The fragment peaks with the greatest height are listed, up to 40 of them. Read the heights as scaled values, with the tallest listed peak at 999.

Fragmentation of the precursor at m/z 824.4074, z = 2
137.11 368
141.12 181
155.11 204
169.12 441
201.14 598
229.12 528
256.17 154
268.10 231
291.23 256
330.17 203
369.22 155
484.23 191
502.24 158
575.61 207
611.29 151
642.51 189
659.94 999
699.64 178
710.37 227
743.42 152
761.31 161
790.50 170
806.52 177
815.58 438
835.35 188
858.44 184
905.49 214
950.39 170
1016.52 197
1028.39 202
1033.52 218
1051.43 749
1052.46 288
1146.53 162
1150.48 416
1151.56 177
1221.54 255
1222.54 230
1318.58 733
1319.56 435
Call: DLTPAVTDNDEADK[Label:13C(6)15N(2)]K[Label:13C(6)15N(2)] 99%
Modifications: a heavy SILAC label on K14 and a heavy SILAC label on K15
Calculated mass: 1646.7970 Da
Backbone bonds with an ion: 9 of 14
Protein: Selenocysteine-specific elongation factor (EEFSEC, P57772)
Location: 383-397
Taxon: Homo sapiens
Order not fixed by the main ion series: D1-L2, N9-D13
Fragment annotation:
137.11 → y1-H2O
155.11 → y1
201.14 → a2
229.12 → b2
291.23 → y2
330.17 → b3
611.29 → y11^2
659.94 → y12^2
710.37 → y13^2
815.58 → prec-H2O^2
835.35 → y7
950.39 → y8
1033.52 → y9-H2O
1051.43 → y9
1052.46 → y9 iso1
1150.48 → y10
1151.56 → y10 iso1
1221.54 → y11
1222.54 → y11 iso1
1318.58 → y12
1319.56 → y12 iso1

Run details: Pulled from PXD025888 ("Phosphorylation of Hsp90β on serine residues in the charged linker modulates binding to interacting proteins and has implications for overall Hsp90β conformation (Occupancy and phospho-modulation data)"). Species: Homo sapiens. Instrument = Orbitrap Fusion. Fragment m/z values are accurate only to about 0.5.